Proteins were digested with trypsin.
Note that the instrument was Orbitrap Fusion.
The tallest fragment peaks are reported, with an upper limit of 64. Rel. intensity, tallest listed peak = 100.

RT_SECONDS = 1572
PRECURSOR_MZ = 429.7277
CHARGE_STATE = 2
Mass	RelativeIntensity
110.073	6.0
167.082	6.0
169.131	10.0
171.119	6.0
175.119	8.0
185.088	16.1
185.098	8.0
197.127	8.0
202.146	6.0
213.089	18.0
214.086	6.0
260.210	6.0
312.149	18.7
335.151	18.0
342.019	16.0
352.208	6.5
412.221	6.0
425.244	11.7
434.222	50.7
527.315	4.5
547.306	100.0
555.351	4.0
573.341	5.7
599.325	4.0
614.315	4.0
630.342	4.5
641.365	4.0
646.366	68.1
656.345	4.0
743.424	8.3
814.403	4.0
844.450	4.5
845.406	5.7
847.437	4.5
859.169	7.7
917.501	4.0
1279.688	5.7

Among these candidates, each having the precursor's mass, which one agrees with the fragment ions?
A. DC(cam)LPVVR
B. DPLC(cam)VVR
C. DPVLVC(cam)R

C, namely DPVLVC(cam)R.

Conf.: confident
Interpreted peaks: y1 +R at 175.119, y2 +C(cam) at 335.151, y3 +V at 434.222, y4 +L at 547.306, y5 +V at 646.366, y6 +P at 743.424, b2 +DP at 213.089, b4 +VL at 425.244